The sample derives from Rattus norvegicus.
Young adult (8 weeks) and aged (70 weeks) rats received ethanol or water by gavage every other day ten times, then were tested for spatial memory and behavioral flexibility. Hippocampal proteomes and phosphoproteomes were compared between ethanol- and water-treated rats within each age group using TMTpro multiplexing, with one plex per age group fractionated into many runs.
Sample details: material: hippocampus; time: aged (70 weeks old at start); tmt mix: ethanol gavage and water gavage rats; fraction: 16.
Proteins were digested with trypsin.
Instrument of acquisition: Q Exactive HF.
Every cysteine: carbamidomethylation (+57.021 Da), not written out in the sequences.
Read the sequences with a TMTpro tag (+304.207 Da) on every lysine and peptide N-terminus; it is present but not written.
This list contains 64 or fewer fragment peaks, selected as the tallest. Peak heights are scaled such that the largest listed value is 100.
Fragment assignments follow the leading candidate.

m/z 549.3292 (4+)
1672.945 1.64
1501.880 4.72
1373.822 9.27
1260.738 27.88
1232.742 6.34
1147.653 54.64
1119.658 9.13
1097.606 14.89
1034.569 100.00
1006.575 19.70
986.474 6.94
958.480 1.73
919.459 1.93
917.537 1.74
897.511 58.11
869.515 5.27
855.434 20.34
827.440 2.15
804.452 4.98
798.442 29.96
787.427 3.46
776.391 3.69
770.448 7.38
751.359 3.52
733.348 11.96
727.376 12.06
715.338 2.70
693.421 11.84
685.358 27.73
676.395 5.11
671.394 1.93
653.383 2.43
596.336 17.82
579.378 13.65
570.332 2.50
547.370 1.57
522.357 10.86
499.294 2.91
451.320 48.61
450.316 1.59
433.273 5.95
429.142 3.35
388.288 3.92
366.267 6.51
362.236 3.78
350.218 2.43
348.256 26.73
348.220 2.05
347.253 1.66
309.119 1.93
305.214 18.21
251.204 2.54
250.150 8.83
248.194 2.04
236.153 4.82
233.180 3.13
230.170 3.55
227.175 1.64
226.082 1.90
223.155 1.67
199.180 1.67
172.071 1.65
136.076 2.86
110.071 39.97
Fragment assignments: y1 +K (451.32), y2 +A (522.36), y3 +G (579.38), y4 +N (693.42), y9 3+ (433.27), b1 +G (362.24), b2 +H (499.29), b2 2+ (250.15), b3 +A (570.33), b4 +D (685.36), b5 +I (798.44), b6 +V (897.51), b7 +H (1034.57), b8 +L (1147.65), b9 +L (1260.74), b10 +L (1373.82), b11 +Q (1501.88), b13 +NG (1672.95), y4-NH3 (676.40), y5-NH3 (804.45), y6-NH3 (917.54), a5 (770.45), a6 (869.52), a7 (1006.58), a8 (1119.66), a9 (1232.74), internal NG (172.07), internal LL-CO (199.18), internal LL (227.18), internal IVH (350.22), Imm-H (110.07), tag ion (305.21)
Proposed sequence: GHADIVHLLLQNGAK, 0.99
PTMs: only the fixed ones
Monoisotopic mass: 2193.2879 Da
Mass error: -0.1 ppm
Bond coverage: 14 of 14
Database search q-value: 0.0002
Taxon: Rattus norvegicus
Observed mass: 2193.288 Da
Stretches of unproven order: none